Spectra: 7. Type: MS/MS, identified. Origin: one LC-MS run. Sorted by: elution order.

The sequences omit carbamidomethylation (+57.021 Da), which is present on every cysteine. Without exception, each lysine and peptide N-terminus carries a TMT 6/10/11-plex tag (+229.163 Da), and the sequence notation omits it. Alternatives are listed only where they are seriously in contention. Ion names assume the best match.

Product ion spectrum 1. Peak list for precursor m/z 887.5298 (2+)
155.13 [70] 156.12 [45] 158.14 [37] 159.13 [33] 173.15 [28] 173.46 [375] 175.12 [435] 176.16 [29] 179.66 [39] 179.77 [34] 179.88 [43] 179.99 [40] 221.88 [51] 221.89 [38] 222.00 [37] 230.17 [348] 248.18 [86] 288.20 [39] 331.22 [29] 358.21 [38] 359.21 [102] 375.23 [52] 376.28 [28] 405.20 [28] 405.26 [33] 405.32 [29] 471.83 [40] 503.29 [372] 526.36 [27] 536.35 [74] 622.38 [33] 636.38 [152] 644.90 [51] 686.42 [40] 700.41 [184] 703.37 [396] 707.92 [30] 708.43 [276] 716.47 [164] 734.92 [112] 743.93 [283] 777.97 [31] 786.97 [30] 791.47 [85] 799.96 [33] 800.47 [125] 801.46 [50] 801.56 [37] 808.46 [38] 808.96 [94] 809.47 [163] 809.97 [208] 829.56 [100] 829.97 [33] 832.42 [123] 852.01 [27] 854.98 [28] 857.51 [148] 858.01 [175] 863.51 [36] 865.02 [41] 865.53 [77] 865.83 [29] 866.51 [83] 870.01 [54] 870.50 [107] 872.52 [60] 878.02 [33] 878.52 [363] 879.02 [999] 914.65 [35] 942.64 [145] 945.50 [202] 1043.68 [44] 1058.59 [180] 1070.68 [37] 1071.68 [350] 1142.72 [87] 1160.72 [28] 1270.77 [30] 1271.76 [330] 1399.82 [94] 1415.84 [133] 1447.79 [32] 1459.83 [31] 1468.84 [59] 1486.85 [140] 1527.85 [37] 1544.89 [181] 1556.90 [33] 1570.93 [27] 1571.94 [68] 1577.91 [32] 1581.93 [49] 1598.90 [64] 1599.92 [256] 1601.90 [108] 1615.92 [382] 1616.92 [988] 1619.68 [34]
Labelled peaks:
ion	m/z
y1 +R	175.12
y2 +L	288.20
y3 +S	375.23
y4 +Q	503.29
y6 +AE	703.37
y7 +E	832.42
y8 +L	945.50
y9 +L	1058.59
y10 +K	1415.84
y10^2	708.43
b1 +E	359.21
b2 +K	716.47
b3 +L	829.56
b4 +L	942.64
b5 +E	1071.68
b5^2	536.35
b6 +A	1142.72
b7 +E	1271.76
b7^2	636.38
b8 +Q	1399.82
b8^2	700.41
b9 +S	1486.85
b9^2	743.93
b10 +L	1599.92
b10^2	800.47
y3-17	358.21
b9-18	1468.84
b9-18^2	734.92
b10-18	1581.93
b10-18^2	791.47
a1	331.22
a3	801.56
a4	914.65
a5	1043.68
a10	1571.94
prec-18^2	878.52
prec-17^2	879.02
cleaved tag	230.17
Candidate: EKLLEAEQSLR
Confidence in the match: confident, 99%
Precursor error: +2.7 ppm
Bond coverage: 10 of 10
Protein match: Tektin-4 (TEKT4, Q8WW24)

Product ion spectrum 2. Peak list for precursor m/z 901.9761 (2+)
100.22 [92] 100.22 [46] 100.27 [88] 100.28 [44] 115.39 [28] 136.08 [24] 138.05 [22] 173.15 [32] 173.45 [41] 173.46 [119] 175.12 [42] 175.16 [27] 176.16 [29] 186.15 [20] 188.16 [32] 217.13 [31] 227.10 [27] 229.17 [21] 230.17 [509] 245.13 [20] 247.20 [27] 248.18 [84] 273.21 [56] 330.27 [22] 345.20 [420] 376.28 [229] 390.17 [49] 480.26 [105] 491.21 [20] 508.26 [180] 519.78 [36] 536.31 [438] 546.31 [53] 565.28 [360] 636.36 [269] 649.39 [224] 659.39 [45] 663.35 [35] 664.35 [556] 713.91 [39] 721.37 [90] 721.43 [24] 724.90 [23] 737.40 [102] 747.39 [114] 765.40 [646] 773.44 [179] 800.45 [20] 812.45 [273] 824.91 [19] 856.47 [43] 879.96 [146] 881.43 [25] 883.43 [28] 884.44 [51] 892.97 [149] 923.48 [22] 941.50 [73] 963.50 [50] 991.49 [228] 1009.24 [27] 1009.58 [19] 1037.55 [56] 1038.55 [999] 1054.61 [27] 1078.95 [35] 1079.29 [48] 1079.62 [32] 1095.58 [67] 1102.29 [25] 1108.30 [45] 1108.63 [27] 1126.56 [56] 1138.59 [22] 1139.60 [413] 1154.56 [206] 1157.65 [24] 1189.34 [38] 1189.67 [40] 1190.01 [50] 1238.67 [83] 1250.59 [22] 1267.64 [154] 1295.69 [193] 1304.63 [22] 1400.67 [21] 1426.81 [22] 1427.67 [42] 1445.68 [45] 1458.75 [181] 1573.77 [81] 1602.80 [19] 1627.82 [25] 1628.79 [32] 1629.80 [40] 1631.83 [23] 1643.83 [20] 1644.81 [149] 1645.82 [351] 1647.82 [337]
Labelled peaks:
ion	m/z
y1 +K	376.28
y2 +C	536.31
y3 +I	649.39
y4 +Y	812.45
y5 +E	941.50
y6 +P	1038.55
y6^2	519.78
y7 +T	1139.60
y8 +V	1238.67
y9 +G	1295.69
y10 +Y	1458.75
b1 +D	345.20
b2 +Y	508.26
b3 +G	565.28
b4 +V	664.35
b5 +T	765.40
b7 +PE	991.49
b8 +Y	1154.56
b9 +I	1267.64
b10 +C	1427.67
y5-18	923.48
b5-18	747.39
a2	480.26
a4	636.36
a5	737.40
a7	963.50
a8	1126.56
prec-18^2	892.97
internal PE	227.10
internal PEY	390.17
internal TPEY	491.21
immonium Y	136.08
cleaved tag	230.17
Candidate: DYGVTPEYICK
Confidence in the match: confident, 99%
Precursor error: +2.8 ppm
Bond coverage: 10 of 10
Protein match: Enkurin (ENKUR, Q8TC29)

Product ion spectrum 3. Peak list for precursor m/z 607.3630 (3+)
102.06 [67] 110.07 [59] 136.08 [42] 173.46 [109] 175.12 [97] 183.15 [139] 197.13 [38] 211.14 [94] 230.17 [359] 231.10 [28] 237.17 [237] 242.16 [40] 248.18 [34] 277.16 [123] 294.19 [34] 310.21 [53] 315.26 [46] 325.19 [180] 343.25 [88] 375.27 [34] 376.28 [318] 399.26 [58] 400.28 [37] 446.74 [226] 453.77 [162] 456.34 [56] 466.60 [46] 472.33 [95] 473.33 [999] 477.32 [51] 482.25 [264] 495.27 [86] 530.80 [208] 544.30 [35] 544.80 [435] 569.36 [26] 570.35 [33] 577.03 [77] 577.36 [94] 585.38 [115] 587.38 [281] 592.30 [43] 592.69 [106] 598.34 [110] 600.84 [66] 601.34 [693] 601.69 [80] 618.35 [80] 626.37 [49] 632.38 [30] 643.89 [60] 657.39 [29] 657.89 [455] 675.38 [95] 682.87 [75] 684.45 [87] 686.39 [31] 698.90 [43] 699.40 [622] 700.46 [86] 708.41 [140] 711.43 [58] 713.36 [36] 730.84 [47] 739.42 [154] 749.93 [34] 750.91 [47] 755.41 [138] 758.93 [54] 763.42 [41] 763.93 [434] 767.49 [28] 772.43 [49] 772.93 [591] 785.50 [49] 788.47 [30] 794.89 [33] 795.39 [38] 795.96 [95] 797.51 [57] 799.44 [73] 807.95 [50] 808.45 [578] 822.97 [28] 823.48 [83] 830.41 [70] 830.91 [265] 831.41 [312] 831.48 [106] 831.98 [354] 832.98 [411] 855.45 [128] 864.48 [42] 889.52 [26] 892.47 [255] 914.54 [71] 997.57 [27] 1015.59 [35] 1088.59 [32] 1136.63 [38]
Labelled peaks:
ion	m/z
y1 +R	175.12
y5^2	453.77
y7 +TE	1136.63
y8^2 +V	618.35
y9^2 +E	682.87
y10^2 +I	739.42
b1 +L	343.25
b2 +I	456.34
b3 +E	585.38
b4 +V	684.45
b5 +T	785.50
b6 +E	914.54
b7 +T	1015.59
b10^2 +ICK	823.48
y3-17	675.38
y4-17	788.47
y5-17	889.52
b5-18	767.49
b7-18	997.57
a1	315.26
immonium E	102.06
cleaved tag	230.17
Candidate: LIEVTETICKR
Confidence in the match: probable, 90%
Precursor error: +1.6 ppm
Bond coverage: 8 of 10
Protein match: Protein canopy homolog 3 (CNPY3, Q9BT09)

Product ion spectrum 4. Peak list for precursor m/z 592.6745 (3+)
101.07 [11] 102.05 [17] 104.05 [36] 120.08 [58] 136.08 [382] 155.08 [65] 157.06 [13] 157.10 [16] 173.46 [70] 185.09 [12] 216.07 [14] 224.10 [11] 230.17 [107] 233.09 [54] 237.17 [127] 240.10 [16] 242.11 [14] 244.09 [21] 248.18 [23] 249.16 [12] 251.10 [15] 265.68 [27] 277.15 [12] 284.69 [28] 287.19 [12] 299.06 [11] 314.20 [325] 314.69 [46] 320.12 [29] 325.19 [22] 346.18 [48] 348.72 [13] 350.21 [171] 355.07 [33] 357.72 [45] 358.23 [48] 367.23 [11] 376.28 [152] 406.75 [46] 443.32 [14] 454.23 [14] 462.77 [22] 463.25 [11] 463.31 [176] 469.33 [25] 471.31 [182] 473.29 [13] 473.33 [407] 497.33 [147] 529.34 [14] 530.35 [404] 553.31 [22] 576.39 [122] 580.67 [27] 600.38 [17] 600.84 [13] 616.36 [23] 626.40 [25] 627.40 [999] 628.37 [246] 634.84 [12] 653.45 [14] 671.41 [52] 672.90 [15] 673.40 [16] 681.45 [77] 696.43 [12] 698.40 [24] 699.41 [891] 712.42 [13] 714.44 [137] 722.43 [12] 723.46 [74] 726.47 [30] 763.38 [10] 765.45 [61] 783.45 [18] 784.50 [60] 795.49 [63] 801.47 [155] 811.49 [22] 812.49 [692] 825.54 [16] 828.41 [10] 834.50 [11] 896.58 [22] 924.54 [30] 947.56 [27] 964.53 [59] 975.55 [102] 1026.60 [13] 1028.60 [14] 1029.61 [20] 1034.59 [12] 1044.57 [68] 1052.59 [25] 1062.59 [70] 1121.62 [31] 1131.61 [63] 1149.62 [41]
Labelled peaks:
ion	m/z
y1 +K	376.28
y2 +P	473.33
y2^2	237.17
y3 +G	530.35
y3^2	265.68
y4 +P	627.40
y4^2	314.20
y5 +S	714.44
y5^2	357.72
y6 +S	801.47
y7 +Y	964.53
b1 +G	287.19
b3 +PI	497.33
b4 +M	628.37
b5 +A	699.41
b6 +L	812.49
b7 +Y	975.55
b8 +S	1062.59
b9 +S	1149.62
y5-18	696.43
y5-18^2	348.72
y6-18	783.45
b8-18	1044.57
b9-18	1131.61
a3	469.33
a4	600.38
a5	671.41
a6	784.50
a7	947.56
a8	1034.59
a9	1121.62
internal PG	155.08
internal SP-28	157.10
internal SP	185.09
internal SPG-18	224.10
internal YS-18	233.09
internal SPG	242.11
internal LY-28	249.16
internal YS	251.10
internal LY	277.15
immonium M	104.05
immonium Y	136.08
cleaved tag	230.17
Candidate: GPIMALYSSPGPK
Confidence in the match: confident, 99%
Precursor error: -2.3 ppm
Bond coverage: 11 of 12
Protein match: Ciliary microtubule associated protein 1A (CIMAP1A, Q96PU9)
Probable co-eluting peptide: QIPLNEQFLSK [z=3] - y2 463.31, b2 471.31, y3 576.39, b4 681.45, y4 723.46, b5 795.49, b6 924.54, b7 1052.59

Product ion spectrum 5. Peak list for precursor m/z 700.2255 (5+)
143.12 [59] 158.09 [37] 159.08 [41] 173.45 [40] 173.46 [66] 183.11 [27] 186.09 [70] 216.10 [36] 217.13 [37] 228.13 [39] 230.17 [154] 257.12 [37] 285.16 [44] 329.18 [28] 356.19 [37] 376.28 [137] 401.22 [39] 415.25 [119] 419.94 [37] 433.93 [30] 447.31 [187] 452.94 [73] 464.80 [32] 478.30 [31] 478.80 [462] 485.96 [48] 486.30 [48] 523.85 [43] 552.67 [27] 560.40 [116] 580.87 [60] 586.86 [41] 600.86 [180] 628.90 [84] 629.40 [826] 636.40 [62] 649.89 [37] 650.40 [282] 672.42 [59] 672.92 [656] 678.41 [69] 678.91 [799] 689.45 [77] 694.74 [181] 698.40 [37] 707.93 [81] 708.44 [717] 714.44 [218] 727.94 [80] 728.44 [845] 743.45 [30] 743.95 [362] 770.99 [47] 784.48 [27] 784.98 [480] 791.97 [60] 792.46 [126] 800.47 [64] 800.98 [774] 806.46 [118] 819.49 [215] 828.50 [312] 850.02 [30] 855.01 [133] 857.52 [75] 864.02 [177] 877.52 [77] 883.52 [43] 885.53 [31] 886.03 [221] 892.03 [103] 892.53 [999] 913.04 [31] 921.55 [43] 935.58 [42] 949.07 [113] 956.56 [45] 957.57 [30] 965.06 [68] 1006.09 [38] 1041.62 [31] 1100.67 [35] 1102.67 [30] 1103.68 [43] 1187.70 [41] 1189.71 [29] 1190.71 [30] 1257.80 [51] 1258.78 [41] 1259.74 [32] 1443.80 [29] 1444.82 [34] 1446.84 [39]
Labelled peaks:
ion	m/z
y1 +K	376.28
y2 +A	447.31
y3 +L	560.40
y4 +E	689.45
y5^2 +K	523.85
y6^2 +N	580.87
y7 +P	1257.80
y7^2	629.40
y7^3	419.94
y8^2 +S	672.92
y9^2 +A	708.44
y10^2 +A	743.95
y11^2 +N	800.98
y12^2 +I	857.52
y13^2 +G	886.03
y14^2 +A	921.55
y15^2 +S	965.06
b2 +GQ	415.25
b5^2 +PSK	478.80
b7^2 +PF	600.86
b8^2 +V	650.40
b9^2 +G	678.91
b10^2 +V	728.44
b11^2 +L	784.98
b12^2 +S	828.50
b13^2 +A	864.02
b14^2 +G	892.53
b15^2 +I	949.07
b16^2 +N	1006.09
y4-17	672.42
y11-18^2	791.97
y11-17^2	792.46
y13-17^2	877.52
y14-17^2	913.04
y15-17^2	956.56
b12-18^2	819.49
b13-18^2	855.01
b14-18^2	883.52
internal NA-28	158.09
internal SA	159.08
internal NA	186.09
internal SAG	216.10
internal IN	228.13
internal NAA	257.12
internal GIN	285.16
internal LSAG	329.18
internal AGIN	356.19
internal PFVG	401.22
internal PNKE	698.40
cleaved tag	230.17
Candidate: GQPSKPFVGVLSAGINAASPNKELAK
Confidence in the match: probable, 90%
Precursor error: +9.2 ppm
Bond coverage: 21 of 25
Protein match: Maltose/maltodextrin-binding periplasmic protein (malE, P0AEX9)

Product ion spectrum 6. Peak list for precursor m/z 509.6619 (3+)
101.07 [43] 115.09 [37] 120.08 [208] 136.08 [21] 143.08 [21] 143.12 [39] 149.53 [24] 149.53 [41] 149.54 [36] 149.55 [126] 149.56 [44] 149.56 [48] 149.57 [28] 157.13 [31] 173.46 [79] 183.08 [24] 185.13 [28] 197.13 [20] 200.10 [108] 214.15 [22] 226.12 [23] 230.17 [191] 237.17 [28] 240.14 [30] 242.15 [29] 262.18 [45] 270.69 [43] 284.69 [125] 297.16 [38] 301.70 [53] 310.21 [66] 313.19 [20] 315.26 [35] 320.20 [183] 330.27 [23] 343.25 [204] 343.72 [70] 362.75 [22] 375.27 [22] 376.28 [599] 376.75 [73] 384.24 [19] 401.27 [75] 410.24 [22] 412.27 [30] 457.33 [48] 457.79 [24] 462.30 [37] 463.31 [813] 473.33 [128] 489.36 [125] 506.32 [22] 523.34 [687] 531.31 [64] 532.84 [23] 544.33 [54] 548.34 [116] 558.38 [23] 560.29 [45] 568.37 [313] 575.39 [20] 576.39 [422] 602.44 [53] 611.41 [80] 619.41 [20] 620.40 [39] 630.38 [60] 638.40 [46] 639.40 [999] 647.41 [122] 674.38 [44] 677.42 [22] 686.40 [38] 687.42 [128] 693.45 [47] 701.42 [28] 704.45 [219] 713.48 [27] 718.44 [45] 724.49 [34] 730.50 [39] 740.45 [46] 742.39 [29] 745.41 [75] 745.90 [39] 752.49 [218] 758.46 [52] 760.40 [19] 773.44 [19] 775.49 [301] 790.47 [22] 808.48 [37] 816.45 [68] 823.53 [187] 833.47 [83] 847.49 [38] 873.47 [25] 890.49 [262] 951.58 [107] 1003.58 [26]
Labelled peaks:
ion	m/z
y1 +K	376.28
y2 +S	463.31
y3 +L	576.39
y4 +Q	704.45
y5 +A	775.49
b1 +I	343.25
b3 +PQ	568.37
b4 +A	639.40
b5 +I	752.49
b6 +A	823.53
b7 +Q	951.58
y3-18	558.38
y4-17	687.42
y4-18^2	343.72
y5-17	758.46
a1	315.26
a4	611.41
a5	724.49
internal AI-28	157.13
internal AI	185.13
internal QA	200.10
internal QL-28	214.15
internal PQ	226.12
internal QL	242.15
internal PQA	297.16
internal QAI	313.19
internal PQAI	410.24
immonium Q	101.07
cleaved tag	230.17
Candidate: IPQAIAQLSK
Confidence in the match: confident, 99%
Precursor error: +2.7 ppm
Bond coverage: 8 of 9
Protein match: NADH dehydrogenase [ubiquinone] 1 alpha subcomplex subunit 9, mitochondrial (NDUFA9, Q16795)

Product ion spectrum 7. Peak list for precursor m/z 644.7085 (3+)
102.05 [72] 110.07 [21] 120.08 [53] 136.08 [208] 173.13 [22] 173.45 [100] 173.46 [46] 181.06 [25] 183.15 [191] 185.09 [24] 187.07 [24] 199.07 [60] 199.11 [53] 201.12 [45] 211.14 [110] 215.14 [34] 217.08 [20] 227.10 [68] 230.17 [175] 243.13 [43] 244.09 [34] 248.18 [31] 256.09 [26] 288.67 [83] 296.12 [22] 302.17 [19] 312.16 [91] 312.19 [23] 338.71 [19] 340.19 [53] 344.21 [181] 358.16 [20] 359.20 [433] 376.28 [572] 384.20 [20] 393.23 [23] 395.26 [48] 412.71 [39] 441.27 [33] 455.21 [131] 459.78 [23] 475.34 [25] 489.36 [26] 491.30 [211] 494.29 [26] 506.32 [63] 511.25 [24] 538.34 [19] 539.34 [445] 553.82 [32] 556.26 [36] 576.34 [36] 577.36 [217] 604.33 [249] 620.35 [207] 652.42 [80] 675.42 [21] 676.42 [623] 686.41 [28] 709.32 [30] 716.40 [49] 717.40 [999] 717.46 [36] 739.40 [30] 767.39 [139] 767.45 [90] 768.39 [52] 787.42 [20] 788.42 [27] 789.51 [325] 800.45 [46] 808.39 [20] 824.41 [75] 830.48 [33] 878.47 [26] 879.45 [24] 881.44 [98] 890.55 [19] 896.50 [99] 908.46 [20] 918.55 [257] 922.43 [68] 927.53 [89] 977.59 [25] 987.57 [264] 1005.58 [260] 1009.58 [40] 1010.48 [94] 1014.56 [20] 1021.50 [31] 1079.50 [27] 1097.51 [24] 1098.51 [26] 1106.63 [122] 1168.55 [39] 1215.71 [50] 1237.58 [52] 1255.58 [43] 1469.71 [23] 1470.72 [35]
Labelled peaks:
ion	m/z
y1 +K	376.28
y2 +D	491.30
y3 +E	620.35
y4 +P	717.40
y4^2	359.20
y5 +I	830.48
y6 +P	927.53
y7 +S	1014.56
b1 +Y	393.23
b2 +L	506.32
b3 +A	577.36
b4 +V	676.42
b5 +L	789.51
b6 +E	918.55
b7 +S	1005.58
b9 +PI	1215.71
b7-18	987.57
a6	890.55
a7	977.59
internal PI-28	183.15
internal SP	185.09
internal ES-18	199.07
internal PE-28	199.11
internal PI	211.14
internal LE-28	215.14
internal ES	217.08
internal PE	227.10
internal LE	243.13
internal IPE	340.19
internal IPED	455.21
immonium E	102.05
immonium Y	136.08
cleaved tag	230.17
Candidate: YLAVLESPIPEDK
Confidence in the match: confident, 99%
Precursor error: +0.8 ppm
Bond coverage: 12 of 12
Protein match: EF-hand domain-containing protein 1 (EFHC1, Q5JVL4)

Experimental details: The biological material was derived from Homo sapiens. The study asks why semen from a short ejaculatory abstinence gives better sperm quality and IVF outcomes. Normal men gave a semen sample after 3–7 days of abstinence and a second one after 1–3 hours, and sperm proteomes and protein lysine modifications were compared between the two abstinence periods. Sample details: material: sperm from semen; clinical group: normal. Digestion was done with trypsin. Instrument = Orbitrap Fusion; fragmentation = HCD.